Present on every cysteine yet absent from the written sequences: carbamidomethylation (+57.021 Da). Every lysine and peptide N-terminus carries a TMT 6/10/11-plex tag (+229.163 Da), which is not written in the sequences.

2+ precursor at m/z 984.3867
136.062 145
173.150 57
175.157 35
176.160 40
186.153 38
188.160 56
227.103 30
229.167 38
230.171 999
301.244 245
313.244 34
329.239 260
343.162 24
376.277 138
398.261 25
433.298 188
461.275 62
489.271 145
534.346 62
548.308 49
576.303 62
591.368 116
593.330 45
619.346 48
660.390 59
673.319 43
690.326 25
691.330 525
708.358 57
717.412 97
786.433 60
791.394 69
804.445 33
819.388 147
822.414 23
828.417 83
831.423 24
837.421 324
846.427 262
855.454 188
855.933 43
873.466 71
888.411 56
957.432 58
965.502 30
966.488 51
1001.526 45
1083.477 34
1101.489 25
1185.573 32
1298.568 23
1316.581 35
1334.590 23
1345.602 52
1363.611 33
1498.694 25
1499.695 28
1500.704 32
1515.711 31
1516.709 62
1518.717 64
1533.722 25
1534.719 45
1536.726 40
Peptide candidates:
#1 VCSDQS[Phospho]S[Phospho]GS[Phospho]GTGK - 99%
Mods: phosphorylation on S6, phosphorylation on S7 and phosphorylation on S9 | Monoisotopic mass: 1966.7552 Da | Precursor mass error: +1.9 ppm | Cleavages seen: 9 of 12 | Source protein: Axin-1 (Axin1, O35625) | Organism: Mus musculus | Observed mass: 1966.759 Da | Order taken from the database: S6-S9
Peaks accounted for:
* 376.277 = y1
* 433.298 = y2
* 534.346 = y3
* 591.368 = y4
* 329.239 = b1
* 489.271 = b2
* 576.303 = b3
* 691.330 = b4
* 819.388 = b5
* 660.390 = y5-H3PO4
* 717.412 = y6-H3PO4
* 673.319 = b4-H2O
* 888.411 = b6-H3PO4
* 301.244 = a1
* 461.275 = a2
* 548.308 = a3
* 791.394 = a5
* 230.171 = whole tag

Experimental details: In terms of species, the sample is from Mus musculus. Conditions of this sample: strain: C57BL/6J; material: pancreatic islets.